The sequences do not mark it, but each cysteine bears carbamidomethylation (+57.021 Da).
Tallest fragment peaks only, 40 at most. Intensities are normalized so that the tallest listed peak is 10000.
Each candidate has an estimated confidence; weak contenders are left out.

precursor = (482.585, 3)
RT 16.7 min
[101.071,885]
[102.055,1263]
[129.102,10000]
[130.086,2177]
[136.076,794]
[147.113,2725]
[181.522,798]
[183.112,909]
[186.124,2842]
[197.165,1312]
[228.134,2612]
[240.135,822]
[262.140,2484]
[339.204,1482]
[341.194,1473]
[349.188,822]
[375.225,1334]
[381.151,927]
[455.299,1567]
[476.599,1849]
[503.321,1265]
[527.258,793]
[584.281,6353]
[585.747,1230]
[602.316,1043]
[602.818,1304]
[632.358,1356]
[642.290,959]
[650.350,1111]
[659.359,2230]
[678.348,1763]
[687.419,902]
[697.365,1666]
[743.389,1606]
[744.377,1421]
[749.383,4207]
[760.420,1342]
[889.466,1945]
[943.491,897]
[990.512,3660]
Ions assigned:
147.113,y1
341.194,y3
527.258,y5
584.281,y6
697.365,y7
349.188,y7^2
678.348,b6
749.383,b7
129.102,y1-18
130.086,y1-17
186.124,y2-18
650.350,a6
381.151,internal-GADH
102.055,Imm-E
136.076,Imm-Y
Best match: KYIESGALGADHGK (confidence 99%)
Elemental formula: C63H100N18O21
Calculated monoisotopic mass: 1444.7310 Da
Explained intensity: 51%
Backbone bonds with an ion: 6 of 13
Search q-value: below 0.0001
Protein match: H(+)-exporting diphosphatase (TGME49_248670, A0A125YR49)
Position in protein: 742-755
Taxon: Toxoplasma gondii

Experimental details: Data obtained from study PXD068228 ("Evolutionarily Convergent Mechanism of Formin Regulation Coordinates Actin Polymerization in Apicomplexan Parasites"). Derived from Toxoplasma gondii ME49. Sample details: strain: ME49; extract: in-gel tryptic digest. The protease used was trypsin. Instrument for these spectra: Orbitrap Eclipse.